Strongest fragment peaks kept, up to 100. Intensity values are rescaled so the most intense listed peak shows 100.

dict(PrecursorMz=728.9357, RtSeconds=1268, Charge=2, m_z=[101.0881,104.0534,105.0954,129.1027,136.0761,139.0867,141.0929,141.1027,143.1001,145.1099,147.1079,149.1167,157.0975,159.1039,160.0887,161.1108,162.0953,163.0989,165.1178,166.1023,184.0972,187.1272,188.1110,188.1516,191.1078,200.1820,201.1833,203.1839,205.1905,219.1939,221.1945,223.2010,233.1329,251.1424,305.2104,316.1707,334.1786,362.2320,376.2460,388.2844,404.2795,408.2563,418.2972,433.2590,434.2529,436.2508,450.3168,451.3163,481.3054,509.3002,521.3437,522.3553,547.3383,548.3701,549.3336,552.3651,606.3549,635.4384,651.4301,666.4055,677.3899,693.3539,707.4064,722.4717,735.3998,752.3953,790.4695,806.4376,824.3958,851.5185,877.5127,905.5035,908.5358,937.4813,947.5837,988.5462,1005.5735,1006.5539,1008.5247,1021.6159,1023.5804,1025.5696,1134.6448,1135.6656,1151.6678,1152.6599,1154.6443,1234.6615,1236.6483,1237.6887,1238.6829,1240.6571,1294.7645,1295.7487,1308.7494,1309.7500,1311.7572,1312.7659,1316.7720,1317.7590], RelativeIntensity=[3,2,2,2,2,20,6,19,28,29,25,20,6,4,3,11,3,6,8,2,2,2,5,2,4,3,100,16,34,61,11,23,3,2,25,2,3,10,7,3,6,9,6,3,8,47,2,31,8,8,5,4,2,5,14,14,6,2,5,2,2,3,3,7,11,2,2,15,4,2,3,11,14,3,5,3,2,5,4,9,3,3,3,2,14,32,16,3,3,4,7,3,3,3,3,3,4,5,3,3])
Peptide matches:
1) (itraq8)-MLGEAVTK(itraq8) (confident)
PTMs: an iTRAQ 8-plex tag on the N-terminus and an iTRAQ 8-plex tag on K8 | Elemental formula: C50[13C]14H113N15[15N]2O18S | Monoisotopic mass: 1455.8581 Da | Bond coverage: 7 of 7 | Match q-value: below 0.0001
Marked peaks: 436.25 b1+, 451.32 y1+, 305.21 cleaved tag, 806.44 b5+, 549.33 b2+, 552.37 y2+, 908.54 y6+, 735.40 b4+, 905.50 b6+, 408.26 a1+, 1021.62 y7+, 722.47 y4+, 606.35 b3+, 651.43 y3+, 521.34 a2+, 1006.55 b7+, 988.55 b7-H2O+, 707.41 a4+, 877.51 a6+, 851.52 y5+, 104.05 imm. M

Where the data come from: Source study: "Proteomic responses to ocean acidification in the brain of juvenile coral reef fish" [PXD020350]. Sample organism: Acanthochromis polyacanthus. Experimental condition: material: whole brain; time: juvenile, 5 weeks old; extract: protein, tryptic peptides, SCX fractionated; mixed channels: control and elevated CO2 (short-term, long-term, inter-generational) for sensitive and tolerant parental phenotypes. Proteolytic enzyme: trypsin. Acquisition instrument: Q Exactive HF.